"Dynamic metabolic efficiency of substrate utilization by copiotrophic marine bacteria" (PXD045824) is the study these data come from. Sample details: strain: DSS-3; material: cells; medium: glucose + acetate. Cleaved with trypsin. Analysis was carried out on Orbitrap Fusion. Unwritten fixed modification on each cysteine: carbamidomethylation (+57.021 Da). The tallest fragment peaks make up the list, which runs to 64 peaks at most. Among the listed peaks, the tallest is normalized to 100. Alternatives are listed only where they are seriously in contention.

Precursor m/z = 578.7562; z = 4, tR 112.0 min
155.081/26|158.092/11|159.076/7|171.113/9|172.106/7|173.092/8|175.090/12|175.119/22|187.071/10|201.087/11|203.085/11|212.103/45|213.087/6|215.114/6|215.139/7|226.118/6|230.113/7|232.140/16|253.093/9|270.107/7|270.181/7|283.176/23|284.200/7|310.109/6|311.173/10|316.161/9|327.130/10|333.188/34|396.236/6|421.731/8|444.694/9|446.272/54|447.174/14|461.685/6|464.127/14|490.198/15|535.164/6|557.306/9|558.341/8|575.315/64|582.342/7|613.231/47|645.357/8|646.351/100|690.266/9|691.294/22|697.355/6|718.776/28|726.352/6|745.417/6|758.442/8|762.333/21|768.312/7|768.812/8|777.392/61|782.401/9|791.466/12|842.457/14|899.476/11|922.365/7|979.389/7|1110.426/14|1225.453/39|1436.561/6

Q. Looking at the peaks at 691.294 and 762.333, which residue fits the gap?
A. Delta = 71.039; match: alanine (A) (residue mass 71.037).

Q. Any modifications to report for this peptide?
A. No modifications to list.

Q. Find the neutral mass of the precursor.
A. Subtract 1.00728 from the m/z and multiply the result by 4: 2310.996 Da.

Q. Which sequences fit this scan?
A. DHGHMLACGMDPGGVMAELTGR
Match confidence: 99%

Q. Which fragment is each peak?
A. 646.351 (y6), 575.315 (y5), 777.392 (y7), 446.272 (y4), 613.231 (b11^2), 212.103 (internal PGG), 1225.453 (b11), 333.188 (y3), 718.776 (b14^2), 155.081 (internal PG), 691.294 (b6), 175.119 (y1), 762.333 (b7), 232.140 (y2), 490.198 (b9^2), 464.127 (internal CGMD), 447.174 (b4), 1110.426 (b10), 175.090 (internal MA-CO), 203.085 (internal MA), 201.087 (internal AE), 158.092 (y1-NH3), 327.130 (b9^3), 311.173 (internal PGGV), 557.306 (y5-H2O), 253.093 (b2), 316.161 (y3-NH3), 690.266 (b13^2), 768.812 (b15^2 M+1), 173.092 (internal AE-CO), 215.139 (internal LT), 270.107 (internal DPG), 768.312 (b15^2), 979.389 (b9), 159.076 (internal TG), 922.365 (b8), 215.114 (y2-NH3), 461.685 (b8^2), 1436.561 (b14), 213.087 (internal DP)